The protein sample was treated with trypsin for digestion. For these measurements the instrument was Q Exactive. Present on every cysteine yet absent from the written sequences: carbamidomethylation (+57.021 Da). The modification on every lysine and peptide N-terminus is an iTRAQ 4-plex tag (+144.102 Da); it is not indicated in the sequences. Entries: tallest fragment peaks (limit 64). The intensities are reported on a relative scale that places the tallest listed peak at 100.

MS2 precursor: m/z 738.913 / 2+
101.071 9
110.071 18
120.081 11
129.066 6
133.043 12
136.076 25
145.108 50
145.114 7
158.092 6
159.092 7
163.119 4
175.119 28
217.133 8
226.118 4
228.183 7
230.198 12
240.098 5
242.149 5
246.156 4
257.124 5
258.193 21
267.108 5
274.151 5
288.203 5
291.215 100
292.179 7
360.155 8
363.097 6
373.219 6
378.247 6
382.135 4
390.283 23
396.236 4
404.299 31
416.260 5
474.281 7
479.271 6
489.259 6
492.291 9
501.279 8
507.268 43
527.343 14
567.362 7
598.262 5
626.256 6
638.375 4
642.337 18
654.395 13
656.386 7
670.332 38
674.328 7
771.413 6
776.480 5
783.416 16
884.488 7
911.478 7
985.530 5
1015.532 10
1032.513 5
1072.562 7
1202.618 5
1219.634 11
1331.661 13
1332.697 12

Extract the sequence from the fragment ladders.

In neutral form, the 2+ precursor at m/z 738.913 has a mass of 1475.811 Da.

With water plus a proton (19.018) as the starting point, the y ladder from the C-terminus reads:
y1 291.215: +272.197 = K(+144.10)
y2 404.299: +113.084 = L/I
y3 567.362: +163.063 = Y
y4 654.395: +87.033 = S
y6 884.488: +230.093 = possibly E + T, or M + V (order not shown)
y7 985.530: +101.042 = T
y8 1072.562: +87.032 = S
y9 1219.634: +147.072 = F
Taking the last y ion from MH+ leaves 257.18 = L/I with the terminal +144.10

b fragments, read from the N-terminus, starting with one proton (1.007):
b1 258.193: +257.186 = L/I with the terminal +144.10
b3 492.291: +234.098 = possibly A + Y, or F + S, or H + P (order not shown)

The steps fix LFST[230.093 Da]SYLK, where a mass stands for residues that they leave open. I and L are not distinguished.

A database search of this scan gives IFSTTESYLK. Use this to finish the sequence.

TE weighs 230.090, for the gap of 230.093.
The peptide's calculated mass is 1475.812 Da.

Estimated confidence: near certain, 99%
Annotated peaks: 120.081: imm(F) | 136.076: imm(Y) | 145.108: intact tag | 230.198: a1 | 258.193: b1 | 291.215: y1 | 404.299: y2 | 474.281: b3-H2O | 492.291: b3 | 567.362: y3 | 654.395: y4 | 884.488: y6 | 985.530: y7 | 1072.562: y8 | 1219.634: y9